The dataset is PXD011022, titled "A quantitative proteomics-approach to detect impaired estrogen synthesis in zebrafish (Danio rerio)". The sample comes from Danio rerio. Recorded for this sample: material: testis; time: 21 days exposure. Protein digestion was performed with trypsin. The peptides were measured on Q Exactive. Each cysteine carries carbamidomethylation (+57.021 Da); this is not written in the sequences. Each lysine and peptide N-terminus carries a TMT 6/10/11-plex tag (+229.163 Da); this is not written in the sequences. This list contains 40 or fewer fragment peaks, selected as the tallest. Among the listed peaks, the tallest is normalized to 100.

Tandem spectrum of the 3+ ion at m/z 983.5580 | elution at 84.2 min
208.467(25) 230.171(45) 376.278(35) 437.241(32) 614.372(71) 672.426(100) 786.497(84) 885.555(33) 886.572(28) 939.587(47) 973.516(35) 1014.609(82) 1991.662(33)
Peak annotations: 230.171 tag ion | 376.278 y1+ | 437.241 int EPPI | 672.426 y4+ | 786.497 b6+ | 939.587 y7+ | 1014.609 b8+
Leading candidate: LSGSIVVEPPIEIDETTPGLPQAK
Posterior probability: 90%
Mods: only the fixed ones; Elemental formula: C127[13C]8H224N28[15N]2O42; Calculated monoisotopic mass: 2947.6523 Da; Mass error: -0.1 ppm; Cleavages seen: 5 of 23; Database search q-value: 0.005; Protein match: Uncharacterized protein col6a3 isoform X1 (col6a3, A0AC58GGD6); Organism: Danio rerio; Observed mass: 2947.652 Da; Order taken from the database: L1-V6, V7-E8, P9-T17, P18-L20, P21-A23